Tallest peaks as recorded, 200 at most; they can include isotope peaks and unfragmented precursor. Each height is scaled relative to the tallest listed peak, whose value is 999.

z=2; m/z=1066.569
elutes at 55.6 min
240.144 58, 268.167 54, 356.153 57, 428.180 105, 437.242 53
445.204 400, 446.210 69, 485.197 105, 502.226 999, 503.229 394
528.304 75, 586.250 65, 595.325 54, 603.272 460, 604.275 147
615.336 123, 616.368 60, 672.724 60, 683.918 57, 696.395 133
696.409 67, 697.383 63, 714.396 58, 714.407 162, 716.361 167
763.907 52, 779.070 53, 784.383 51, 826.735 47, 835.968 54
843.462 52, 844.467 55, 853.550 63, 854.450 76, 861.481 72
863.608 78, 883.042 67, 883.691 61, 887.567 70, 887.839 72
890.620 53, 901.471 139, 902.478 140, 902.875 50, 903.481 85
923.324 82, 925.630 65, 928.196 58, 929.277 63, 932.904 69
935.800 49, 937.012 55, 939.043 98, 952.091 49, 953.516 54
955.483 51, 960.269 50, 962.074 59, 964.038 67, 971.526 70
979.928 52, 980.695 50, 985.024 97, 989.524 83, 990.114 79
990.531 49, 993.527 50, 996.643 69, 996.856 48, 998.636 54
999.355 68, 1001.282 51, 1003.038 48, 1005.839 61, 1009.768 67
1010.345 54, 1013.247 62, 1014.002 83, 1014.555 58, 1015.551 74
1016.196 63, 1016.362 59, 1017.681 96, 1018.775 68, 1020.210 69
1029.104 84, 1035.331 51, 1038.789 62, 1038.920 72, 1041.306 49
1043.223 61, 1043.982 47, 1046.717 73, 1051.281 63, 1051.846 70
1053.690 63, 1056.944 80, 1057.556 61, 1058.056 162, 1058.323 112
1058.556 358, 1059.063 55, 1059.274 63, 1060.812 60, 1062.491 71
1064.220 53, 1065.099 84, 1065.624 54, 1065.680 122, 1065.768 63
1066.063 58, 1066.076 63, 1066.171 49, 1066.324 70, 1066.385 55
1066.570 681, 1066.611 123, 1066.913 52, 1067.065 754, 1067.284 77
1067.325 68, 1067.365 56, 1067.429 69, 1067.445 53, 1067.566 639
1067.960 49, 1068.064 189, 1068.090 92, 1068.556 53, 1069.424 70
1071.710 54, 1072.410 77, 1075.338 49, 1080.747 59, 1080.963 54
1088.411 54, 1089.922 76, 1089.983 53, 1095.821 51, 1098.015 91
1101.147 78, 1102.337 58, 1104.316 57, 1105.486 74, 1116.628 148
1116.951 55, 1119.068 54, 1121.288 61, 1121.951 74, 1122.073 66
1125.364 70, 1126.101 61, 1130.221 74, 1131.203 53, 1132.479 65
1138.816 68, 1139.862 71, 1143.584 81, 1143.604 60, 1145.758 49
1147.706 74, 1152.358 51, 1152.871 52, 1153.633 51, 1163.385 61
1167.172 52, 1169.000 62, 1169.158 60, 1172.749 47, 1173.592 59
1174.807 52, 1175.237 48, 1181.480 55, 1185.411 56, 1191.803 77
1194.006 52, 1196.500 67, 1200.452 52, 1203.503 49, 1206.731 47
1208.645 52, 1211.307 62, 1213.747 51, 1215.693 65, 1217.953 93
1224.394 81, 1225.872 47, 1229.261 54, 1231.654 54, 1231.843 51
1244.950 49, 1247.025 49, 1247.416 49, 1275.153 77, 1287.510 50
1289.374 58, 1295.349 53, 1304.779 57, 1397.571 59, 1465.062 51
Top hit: LATLESVFQELGKLTGPSNQ (99%)
Molecular formula: C94H154N24O32
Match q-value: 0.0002
Source protein: Secretogranin-2 (Scg2, Q03517)
Protein positions: 197-216
Precursor neutral mass: 2131.123 Da
Order taken from the database: L1-E5, P17-N19
Fragment assignments: 268.167 b3-H2O; 428.180 y4-NH3; 445.204 y4; 446.210 y4 iso1; 485.197 y5-NH3; 502.226 y5; 503.229 y5 iso1; 528.304 b5; 586.250 y6-NH3; 603.272 y6; 604.275 y6 iso1; 615.336 b6; 696.395 b7-H2O; 714.407 b7; 716.361 y7; 835.968 b16-NH3++; 843.462 b8-H2O; 844.467 y8; 861.481 b8; 901.471 y9; 902.478 y9 iso1; 903.481 y9 iso2; 971.526 b9-H2O; 985.024 b19-NH3++; 989.524 b9; 990.531 b9 iso1; 993.527 b19++; 1014.555 y10; 1015.551 y10 iso1; 1057.556 parent-H2O++; 1058.056 parent-NH3++; 1058.556 parent-NH3++ iso1; 1059.063 parent-NH3++ iso2; 1066.570 parent++; 1067.065 parent++ iso1; 1143.604 y11; 1231.654 b11

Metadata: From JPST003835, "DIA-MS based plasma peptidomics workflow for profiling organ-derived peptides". Sample origin: Mus musculus. Sample conditions: material: cerebellum; extract: endogenous peptide extract. The peptides were not produced by a protease digestion step. Acquired on timsTOF HT.